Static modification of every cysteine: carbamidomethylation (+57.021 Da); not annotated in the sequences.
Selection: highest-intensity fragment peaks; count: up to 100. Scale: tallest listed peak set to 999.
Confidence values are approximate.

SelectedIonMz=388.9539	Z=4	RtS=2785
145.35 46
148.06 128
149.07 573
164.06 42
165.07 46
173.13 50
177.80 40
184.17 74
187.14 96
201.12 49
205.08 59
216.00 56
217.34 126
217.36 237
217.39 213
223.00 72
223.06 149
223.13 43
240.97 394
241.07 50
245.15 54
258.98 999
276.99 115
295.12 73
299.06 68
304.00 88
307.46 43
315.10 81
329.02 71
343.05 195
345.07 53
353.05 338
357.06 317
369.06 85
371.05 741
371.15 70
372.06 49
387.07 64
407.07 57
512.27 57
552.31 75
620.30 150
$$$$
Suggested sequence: VTLSEGPHHVAMFK, probability 60%
Fragment matches: 620.30: y11²⁺, 512.27: y9²⁺, 173.13: a2, 201.12: b2

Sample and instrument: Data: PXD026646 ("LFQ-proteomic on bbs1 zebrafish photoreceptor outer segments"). Biological source: Danio rerio. Conditions of this sample: material: photoreceptor outer segments (retina); genotype: bbs1 knockout; time: adult, 5 months; extract: sucrose gradient enriched outer segments. Digestion of the proteins employed trypsin. Instrument used: Q Exactive HF. Fragmentation used: HCD.